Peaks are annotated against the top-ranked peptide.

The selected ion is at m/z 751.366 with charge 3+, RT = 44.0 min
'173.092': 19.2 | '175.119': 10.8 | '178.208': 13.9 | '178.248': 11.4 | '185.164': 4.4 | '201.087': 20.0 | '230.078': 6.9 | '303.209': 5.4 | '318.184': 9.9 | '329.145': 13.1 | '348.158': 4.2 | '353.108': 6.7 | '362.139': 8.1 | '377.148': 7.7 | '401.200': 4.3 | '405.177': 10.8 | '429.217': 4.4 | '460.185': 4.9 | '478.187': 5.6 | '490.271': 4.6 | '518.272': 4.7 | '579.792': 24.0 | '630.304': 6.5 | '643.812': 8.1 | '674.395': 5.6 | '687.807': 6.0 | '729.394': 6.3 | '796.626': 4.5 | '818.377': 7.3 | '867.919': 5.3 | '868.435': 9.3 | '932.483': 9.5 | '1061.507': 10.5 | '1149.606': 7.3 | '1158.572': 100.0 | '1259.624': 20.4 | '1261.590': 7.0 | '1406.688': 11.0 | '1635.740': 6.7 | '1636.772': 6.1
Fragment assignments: 175.12 [y1] | 303.21 [y2] | 674.40 [y5] | 932.48 [y7] | 1061.51 [y8] | 1158.57 [y9] | 579.79 [y9++] | 1259.62 [y10] | 630.30 [y10++] | 1406.69 [y11] | 1635.74 [y13] | 818.38 [y13++] | 867.92 [y14++] | 201.09 [b2] | 348.16 [b3] | 405.18 [b4] | 173.09 [a2] | 230.08 [ND internal] | 318.18 [FGI internal] | 329.15 [VND internal] | 377.15 [NDF internal]
Best match: AEFGIVNDFTPEEEEEIKR (confidence 99%)
Intensity explained: 71%; Bonds covered: 13 of 18; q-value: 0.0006; Precursor neutral mass: 2251.076 Da; Order not fixed by the main ion series: A1-E2, N7-D8, E15-I17

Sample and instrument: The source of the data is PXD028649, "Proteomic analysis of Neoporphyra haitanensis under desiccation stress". The sample analysed here came from Pyropia haitanensis. Digestion of the proteins employed trypsin. Peptides were fragmented with HCD and the spectra were recorded on Orbitrap Fusion Lumos.